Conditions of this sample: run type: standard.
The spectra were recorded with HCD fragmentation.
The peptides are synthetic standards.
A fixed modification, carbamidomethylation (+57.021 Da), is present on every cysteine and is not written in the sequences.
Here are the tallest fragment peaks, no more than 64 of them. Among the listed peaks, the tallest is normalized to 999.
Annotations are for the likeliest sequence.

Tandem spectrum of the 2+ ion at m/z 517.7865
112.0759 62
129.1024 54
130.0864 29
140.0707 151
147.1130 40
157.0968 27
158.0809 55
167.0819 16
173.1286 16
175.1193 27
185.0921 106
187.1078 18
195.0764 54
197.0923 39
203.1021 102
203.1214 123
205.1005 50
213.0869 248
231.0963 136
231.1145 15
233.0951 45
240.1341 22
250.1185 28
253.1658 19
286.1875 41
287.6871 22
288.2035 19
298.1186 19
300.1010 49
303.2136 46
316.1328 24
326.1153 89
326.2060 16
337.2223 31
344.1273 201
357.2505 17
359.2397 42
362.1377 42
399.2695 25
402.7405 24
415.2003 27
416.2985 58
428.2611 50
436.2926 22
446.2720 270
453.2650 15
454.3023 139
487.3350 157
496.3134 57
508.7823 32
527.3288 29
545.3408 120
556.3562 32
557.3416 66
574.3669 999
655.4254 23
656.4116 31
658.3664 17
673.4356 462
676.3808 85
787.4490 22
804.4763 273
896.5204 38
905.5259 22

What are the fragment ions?
147.1130 -> y1, 303.2136 -> y2, 416.2985 -> y3, 487.3350 -> y4, 574.3669 -> y5, 287.6871 -> y5^2+, 673.4356 -> y6, 337.2223 -> y6^2+, 804.4763 -> y7, 402.7405 -> y7^2+, 905.5259 -> y8, 453.2650 -> y8^2+, 231.0963 -> b2, 362.1377 -> b3, 129.1024 -> y1-H2O, 130.0864 -> y1-NH3, 286.1875 -> y2-NH3, 399.2695 -> y3-NH3, 556.3562 -> y5-H2O, 557.3416 -> y5-NH3, 655.4254 -> y6-H2O, 656.4116 -> y6-NH3, 787.4490 -> y7-NH3, 213.0869 -> b2-H2O, 344.1273 -> b3-H2O, 203.1021 -> a2, 508.7823 -> p-H2O^2+, 187.1078 -> internal VS, 203.1214 -> internal MV-CO, 205.1005 -> internal TM-CO, 231.1145 -> internal MV, 233.0951 -> internal TM, 428.2611 -> internal SAIR

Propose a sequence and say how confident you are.
ETMVSAIRK
Estimated confidence: 0.99

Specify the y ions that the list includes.
y1, y2, y3, y4, y5, y6, y7 and y8.